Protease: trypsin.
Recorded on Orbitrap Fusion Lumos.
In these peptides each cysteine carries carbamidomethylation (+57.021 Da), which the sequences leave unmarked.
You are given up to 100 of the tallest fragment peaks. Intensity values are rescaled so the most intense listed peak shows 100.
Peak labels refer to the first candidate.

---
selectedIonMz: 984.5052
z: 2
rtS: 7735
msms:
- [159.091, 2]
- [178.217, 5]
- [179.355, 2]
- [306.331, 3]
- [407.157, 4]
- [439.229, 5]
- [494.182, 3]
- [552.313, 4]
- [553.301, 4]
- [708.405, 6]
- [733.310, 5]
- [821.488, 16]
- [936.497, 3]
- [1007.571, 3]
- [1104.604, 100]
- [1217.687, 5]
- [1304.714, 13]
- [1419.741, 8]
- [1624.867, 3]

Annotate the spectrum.
y3 (439.23), y4 (552.31), y6 (708.41), y7 (821.49), y10 (1104.60), y11 (1217.69), y12 (1304.71), y13 (1419.74), b8-H2O (733.31), internal SGFD (407.16), internal PADLGV (553.30)

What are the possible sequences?
1. IGSSGFDSIPADLGVIYTR (prob. 0.99)

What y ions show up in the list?
y3, y4, y6, y7, y10, y11, y12 and y13.

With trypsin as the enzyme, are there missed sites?
There are none.